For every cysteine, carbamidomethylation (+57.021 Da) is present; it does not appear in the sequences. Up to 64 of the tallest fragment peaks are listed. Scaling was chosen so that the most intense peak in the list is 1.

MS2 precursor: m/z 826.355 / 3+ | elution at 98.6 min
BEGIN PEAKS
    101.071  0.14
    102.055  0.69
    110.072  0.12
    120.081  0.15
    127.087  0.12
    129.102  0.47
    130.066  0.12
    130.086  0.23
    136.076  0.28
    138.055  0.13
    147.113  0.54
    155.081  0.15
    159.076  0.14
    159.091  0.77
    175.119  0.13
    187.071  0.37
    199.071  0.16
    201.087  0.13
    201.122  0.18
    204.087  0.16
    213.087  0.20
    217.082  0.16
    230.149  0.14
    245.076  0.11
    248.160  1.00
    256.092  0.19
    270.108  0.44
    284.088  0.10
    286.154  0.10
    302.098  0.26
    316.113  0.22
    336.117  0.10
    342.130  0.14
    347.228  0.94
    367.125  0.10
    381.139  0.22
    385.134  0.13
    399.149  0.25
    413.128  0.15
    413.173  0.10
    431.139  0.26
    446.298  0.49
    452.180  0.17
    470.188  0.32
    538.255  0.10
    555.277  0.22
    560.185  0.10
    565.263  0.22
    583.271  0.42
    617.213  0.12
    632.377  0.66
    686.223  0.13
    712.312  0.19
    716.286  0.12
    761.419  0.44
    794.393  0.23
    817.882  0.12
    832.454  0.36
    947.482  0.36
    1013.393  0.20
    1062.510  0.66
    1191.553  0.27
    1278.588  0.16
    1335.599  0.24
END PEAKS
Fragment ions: 102.06 = immonium E, 127.09 = a2, 129.10 = y1-H2O, 130.09 = y1-NH3, 147.11 = y1, 155.08 = b2, 159.08 = int GE-CO, 159.09 = immonium W, 187.07 = int GE, 199.07 = int SE-H2O, 201.09 = int EA, 201.12 = int VT, 213.09 = int PD, 217.08 = int SE, 230.15 = y2-H2O, 245.08 = int DE, 248.16 = y2, 270.11 = b3, 284.09 = int EDG-H2O, 286.15 = int WV, 302.10 = int EDG, 316.11 = int DEA, 342.13 = int PDE, 347.23 = y3, 381.14 = b4-H2O, 399.15 = b4, 431.14 = int EDGE, 446.30 = y4, 452.18 = b5-H2O, 470.19 = b5, 555.28 = a6, 565.26 = b6-H2O, 583.27 = b6, 632.38 = y5, 712.31 = b7, 761.42 = y6, 832.45 = y7, 947.48 = y8, 1062.51 = y9, 1191.55 = y10, 1278.59 = y11, 1335.60 = y12
Putative IDs:
- GPDEAIEDGEEGSEDDAEWVVTK	99%
Modifications: none; Cleavages seen: 18 of 22; Protein's organism: Mus musculus; Observed mass: 2476.043 Da

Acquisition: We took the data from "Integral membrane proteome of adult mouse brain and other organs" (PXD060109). This sample is of Mus musculus origin. Recorded for this sample: genotype: wild type; material: lung; extract: integral membrane fraction (carbonate-extracted); time: adult. The digestion used trypsin.